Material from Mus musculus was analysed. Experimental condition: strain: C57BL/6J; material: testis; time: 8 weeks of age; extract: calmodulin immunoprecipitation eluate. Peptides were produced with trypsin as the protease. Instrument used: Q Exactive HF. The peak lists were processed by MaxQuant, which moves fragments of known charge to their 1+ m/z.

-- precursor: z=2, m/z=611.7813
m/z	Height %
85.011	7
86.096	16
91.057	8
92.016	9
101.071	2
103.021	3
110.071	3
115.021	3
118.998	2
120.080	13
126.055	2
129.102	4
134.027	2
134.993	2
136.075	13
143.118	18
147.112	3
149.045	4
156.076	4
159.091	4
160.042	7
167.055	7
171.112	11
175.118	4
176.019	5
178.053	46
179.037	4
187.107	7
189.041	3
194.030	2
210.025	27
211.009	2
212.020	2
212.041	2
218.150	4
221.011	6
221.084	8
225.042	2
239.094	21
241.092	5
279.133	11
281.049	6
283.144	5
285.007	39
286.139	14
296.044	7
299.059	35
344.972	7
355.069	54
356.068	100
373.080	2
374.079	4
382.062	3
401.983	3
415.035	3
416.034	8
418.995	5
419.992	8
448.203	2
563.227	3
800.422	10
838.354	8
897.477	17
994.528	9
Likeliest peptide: GLDVFQDDDAK (prob. 75%)
Labelled peaks: y1 +K at 147.112 | y2 +A at 218.150 | y4 +DD at 448.203 | y5 +D at 563.227 | y7 +FQ at 838.354 | b2 +GL at 171.112 | b3 +D at 286.139 | y1-H2O at 129.102 | a2 at 143.118 | imm. L/I at 86.096 | imm. Q at 101.071 | imm. F at 120.080